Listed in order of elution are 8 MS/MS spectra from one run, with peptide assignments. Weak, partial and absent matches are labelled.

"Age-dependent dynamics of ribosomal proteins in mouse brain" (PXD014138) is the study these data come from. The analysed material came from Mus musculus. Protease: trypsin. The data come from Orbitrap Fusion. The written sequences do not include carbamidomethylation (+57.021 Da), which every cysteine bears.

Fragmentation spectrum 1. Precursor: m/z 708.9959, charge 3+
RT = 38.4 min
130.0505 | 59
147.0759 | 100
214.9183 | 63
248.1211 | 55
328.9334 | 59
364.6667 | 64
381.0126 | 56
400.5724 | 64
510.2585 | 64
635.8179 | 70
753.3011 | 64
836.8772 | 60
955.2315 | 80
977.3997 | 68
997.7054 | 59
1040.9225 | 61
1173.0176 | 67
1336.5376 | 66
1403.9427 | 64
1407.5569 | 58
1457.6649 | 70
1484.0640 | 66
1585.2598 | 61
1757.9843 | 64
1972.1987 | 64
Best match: no confident match

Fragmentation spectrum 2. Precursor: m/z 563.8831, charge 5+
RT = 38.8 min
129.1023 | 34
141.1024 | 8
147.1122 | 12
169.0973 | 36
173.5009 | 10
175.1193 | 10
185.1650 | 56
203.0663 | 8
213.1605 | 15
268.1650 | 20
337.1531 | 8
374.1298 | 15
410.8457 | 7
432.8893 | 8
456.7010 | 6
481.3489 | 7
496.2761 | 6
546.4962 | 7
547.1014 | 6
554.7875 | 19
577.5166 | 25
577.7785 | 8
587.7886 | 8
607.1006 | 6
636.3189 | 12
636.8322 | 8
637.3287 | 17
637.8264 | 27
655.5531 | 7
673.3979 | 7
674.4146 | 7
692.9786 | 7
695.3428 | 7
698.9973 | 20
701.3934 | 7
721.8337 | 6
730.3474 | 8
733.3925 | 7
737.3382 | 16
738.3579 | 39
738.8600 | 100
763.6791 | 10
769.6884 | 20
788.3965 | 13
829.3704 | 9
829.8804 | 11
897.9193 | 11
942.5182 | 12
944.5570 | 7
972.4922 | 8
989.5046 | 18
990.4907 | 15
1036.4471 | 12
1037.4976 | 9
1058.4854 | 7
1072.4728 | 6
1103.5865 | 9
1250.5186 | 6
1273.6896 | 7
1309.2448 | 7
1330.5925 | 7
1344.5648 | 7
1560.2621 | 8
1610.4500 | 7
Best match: unidentified

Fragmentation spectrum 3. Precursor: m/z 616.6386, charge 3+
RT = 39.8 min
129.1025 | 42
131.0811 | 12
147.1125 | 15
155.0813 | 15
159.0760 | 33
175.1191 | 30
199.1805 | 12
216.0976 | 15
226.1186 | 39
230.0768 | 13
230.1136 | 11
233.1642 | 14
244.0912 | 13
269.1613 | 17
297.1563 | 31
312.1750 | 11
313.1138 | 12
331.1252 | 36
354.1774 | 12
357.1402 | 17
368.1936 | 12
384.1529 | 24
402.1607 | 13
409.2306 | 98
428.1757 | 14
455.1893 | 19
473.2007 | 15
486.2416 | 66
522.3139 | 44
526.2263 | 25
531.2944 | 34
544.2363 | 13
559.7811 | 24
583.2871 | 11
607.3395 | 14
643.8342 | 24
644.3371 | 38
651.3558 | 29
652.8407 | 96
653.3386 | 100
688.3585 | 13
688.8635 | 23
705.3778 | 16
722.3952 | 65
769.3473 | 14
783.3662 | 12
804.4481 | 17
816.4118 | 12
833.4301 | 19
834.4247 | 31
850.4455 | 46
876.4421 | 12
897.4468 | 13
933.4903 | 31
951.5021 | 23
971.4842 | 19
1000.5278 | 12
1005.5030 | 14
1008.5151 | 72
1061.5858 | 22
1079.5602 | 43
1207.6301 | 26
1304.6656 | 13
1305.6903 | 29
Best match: no peptide assigned

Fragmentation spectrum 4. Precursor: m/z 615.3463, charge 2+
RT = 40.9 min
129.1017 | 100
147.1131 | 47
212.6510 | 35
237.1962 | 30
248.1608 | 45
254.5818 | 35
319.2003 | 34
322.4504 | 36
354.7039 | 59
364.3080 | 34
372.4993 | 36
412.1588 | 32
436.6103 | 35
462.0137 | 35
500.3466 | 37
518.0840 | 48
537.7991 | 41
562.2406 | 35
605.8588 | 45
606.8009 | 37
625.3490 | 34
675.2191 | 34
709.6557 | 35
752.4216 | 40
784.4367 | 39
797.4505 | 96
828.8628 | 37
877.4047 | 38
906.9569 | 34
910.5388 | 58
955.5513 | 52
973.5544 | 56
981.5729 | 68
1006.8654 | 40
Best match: unknown

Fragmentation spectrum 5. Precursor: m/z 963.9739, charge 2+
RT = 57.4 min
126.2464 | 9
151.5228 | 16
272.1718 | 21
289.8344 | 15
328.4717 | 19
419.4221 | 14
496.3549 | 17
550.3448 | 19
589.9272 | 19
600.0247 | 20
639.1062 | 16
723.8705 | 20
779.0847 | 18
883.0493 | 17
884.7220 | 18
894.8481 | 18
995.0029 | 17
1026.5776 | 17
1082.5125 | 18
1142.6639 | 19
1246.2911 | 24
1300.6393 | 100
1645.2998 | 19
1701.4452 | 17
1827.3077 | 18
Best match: none found

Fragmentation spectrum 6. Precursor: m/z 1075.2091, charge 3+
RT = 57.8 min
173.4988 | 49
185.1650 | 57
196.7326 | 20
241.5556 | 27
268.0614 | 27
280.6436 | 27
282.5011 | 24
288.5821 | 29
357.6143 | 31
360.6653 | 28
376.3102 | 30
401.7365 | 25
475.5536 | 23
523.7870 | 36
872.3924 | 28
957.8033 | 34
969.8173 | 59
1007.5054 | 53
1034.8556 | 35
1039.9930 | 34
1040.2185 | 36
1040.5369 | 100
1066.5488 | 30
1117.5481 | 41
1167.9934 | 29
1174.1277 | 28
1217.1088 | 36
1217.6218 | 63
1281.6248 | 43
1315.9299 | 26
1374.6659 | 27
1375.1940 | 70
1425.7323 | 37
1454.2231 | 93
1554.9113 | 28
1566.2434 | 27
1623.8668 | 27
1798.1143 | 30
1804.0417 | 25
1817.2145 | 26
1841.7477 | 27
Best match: unidentified

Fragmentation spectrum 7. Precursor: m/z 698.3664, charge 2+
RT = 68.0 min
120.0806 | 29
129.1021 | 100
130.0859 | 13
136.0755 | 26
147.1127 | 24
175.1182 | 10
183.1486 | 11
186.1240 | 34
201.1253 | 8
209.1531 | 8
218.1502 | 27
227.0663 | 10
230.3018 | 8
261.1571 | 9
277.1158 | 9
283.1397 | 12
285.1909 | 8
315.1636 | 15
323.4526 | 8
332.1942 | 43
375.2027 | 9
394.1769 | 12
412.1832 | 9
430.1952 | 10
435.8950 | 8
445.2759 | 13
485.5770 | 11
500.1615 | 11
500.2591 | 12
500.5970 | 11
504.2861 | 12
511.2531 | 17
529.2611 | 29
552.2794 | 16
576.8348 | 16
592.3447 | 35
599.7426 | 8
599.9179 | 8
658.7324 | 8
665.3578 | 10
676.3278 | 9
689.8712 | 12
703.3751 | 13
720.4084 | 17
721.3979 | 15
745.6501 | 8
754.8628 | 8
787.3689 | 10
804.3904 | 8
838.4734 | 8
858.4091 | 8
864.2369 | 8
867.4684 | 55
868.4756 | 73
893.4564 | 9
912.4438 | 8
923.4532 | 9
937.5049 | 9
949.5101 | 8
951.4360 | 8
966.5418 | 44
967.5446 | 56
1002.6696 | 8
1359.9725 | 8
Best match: not identified

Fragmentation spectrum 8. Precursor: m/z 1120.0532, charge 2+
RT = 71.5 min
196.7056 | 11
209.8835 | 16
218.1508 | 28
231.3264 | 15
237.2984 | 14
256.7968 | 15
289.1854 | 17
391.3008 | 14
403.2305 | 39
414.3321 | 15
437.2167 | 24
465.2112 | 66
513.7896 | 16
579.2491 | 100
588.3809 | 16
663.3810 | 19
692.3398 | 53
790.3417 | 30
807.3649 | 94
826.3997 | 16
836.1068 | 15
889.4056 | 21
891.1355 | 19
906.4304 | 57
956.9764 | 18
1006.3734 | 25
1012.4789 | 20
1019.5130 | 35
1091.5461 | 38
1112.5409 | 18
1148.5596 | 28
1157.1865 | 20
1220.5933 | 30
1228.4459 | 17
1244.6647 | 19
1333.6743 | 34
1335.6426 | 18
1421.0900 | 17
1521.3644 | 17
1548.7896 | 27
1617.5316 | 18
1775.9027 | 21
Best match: no reliable match